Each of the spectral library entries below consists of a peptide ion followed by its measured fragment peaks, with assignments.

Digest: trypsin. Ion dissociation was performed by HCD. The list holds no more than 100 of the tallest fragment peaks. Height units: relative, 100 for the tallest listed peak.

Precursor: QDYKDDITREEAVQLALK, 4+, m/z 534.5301
110.072	15	?
120.081	80	?
129.066	5	?
129.103	100	y1-H2O
130.066	5	?
130.087	40	y1-NH3
136.076	50	Imm-Y
143.119	11	?
147.113	69	y1
155.082	5	?
157.134	13	?
159.093	12	?
171.114	7	?
173.130	6	?
175.120	21	?
177.103	42	?
181.098	5	?
183.113	5	?
183.150	6	?
185.129	12	?
185.166	18	?
187.145	12	?
197.129	7	?
201.124	14	?
205.099	17	?
211.110	5	?
213.161	5	?
215.140	4	?
226.083	8	b2-H2O
228.135	12	?
229.120	7	?
230.130	8	?
231.114	21	?
242.188	5	y2-H2O
244.094	5	b2
248.141	6	?
258.125	6	?
259.108	6	?
260.198	33	y2
277.688	6	?
288.204	10	?
313.189	7	QLA internal
316.640	5	b5-H2O^2+
331.235	24	y3
374.151	5	b6-H2O^2+
389.149	4	b3-H2O
393.253	5	?
402.247	8	?
444.321	25	y4
483.219	5	?
497.283	6	?
516.243	9	TREE internal
517.273	14	?
525.756	26	?
530.272	7	p-NH3^4+
536.317	7	?
555.352	24	y5-NH3
572.379	16	y5
588.821	10	?
616.344	7	?
624.280	9	b10-NH3^2+
629.366	16	y11^2+
633.263	7	?
637.322	14	?
664.345	17	?
674.811	11	?
679.802	4	?
685.907	7	y12^2+
686.368	4	?
688.312	9	b11-H2O^2+
688.806	29	b11-NH3^2+
697.323	6	b11^2+
706.695	4	?
709.838	5	?
710.324	18	?
715.324	6	?
723.834	22	b12-H2O^2+
724.323	39	b12-NH3^2+
732.839	10	b12^2+
748.268	13	?
749.293	6	?
756.468	11	?
757.453	5	?
759.862	7	?
766.363	33	?
773.367	12	b13-H2O^2+
773.866	13	b13-NH3^2+
782.370	9	b13^2+
793.385	24	?
800.929	10	y14^2+
805.394	7	?
815.398	6	?
837.422	8	?
837.892	16	b14-NH3^2+
838.382	11	?
859.408	15	?
865.436	26	?
930.422	7	?
952.456	6	?
998.522	4	?
P(correct): 0.99

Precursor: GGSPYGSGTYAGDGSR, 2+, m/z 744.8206
110.072	21	?
120.081	5	?
129.103	41	?
130.087	12	?
136.076	11	Imm-Y
146.063	6	?
147.113	23	?
158.093	3	y1-NH3
175.120	22	y1
184.072	3	b3-H2O
186.124	11	?
191.086	10	?
202.083	4	b3
204.135	49	?
219.081	7	?
230.077	3	?
233.129	14	?
244.166	9	?
261.124	6	?
279.029	6	?
303.205	17	?
317.110	5	?
318.145	4	?
319.174	12	y3
330.146	3	?
375.114	6	?
387.155	4	?
402.272	3	?
448.149	3	?
462.146	4	?
482.235	4	?
486.218	4	?
491.221	5	y5
545.235	3	y6-NH3
560.337	4	?
562.258	6	y6
565.269	15	?
580.264	3	?
581.297	5	?
593.186	5	?
599.300	3	?
622.327	5	?
627.318	3	?
635.277	3	y13-H2O^2+
636.316	8	?
644.284	9	y13^2+
647.374	18	?
679.833	8	?
681.788	4	?
682.299	3	?
684.321	5	?
687.842	3	?
698.920	8	?
699.422	10	?
699.914	4	?
703.913	5	?
704.405	5	?
706.281	4	?
708.343	4	?
712.427	100	?
715.309	3	?
725.326	8	y7
727.350	10	?
728.392	8	?
735.902	3	?
736.840	8	?
781.390	3	?
784.432	20	?
815.333	3	?
825.416	6	?
826.397	5	?
827.371	3	?
843.331	4	?
870.349	3	?
883.399	11	y9
884.389	4	?
897.522	8	?
930.370	3	?
969.419	3	?
970.416	11	y10
1010.445	3	?
1024.532	3	?
1027.445	26	y11
1042.552	3	?
1046.513	3	?
1056.467	3	?
1068.504	4	?
1070.411	4	?
1088.431	5	?
1155.531	4	?
1169.485	5	?
1187.494	5	?
1190.517	13	y12
1192.496	3	?
1243.644	5	?
1249.714	3	?
1271.608	6	?
1286.550	6	?
1287.546	7	y13
1358.636	4	?
P(correct): 0.99